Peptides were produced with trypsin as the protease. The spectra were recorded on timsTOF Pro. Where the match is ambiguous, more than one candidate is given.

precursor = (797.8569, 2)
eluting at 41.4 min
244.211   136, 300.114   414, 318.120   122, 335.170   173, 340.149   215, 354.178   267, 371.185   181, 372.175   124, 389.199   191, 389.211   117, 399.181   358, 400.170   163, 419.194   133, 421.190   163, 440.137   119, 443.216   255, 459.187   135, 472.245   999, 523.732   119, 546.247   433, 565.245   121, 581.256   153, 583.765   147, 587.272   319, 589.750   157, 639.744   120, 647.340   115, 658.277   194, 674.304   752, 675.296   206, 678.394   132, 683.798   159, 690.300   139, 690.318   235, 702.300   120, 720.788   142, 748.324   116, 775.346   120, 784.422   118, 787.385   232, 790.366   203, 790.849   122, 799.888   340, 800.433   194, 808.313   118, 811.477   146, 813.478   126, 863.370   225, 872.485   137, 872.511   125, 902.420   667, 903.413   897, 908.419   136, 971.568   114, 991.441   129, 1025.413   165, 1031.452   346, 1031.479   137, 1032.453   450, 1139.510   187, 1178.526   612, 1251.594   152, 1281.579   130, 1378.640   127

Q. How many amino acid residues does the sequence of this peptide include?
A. Residues: 14.

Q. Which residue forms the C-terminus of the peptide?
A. Arginine [R].

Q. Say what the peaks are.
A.
472.25  y4
903.41  b8-H2O
674.30  y6
902.42  y8
1178.53  y10
546.25  b5-H2O
300.11  b3-H2O
399.18  b4-H2O
1031.45  y9
587.27  y5
787.39  y7
675.30  b6-H2O
581.26  y10-NH3(2+)
1378.64  y12
318.12  b3
808.31  b7

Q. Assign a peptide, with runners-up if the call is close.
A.
  ESTVFEDLSDPAER	0.99

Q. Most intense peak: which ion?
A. Ion: y4. m/z: 472.245. Corresponds to the last 4 residues (PAER), charge 1+.

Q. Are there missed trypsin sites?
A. None.

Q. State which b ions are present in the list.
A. b3 and b7.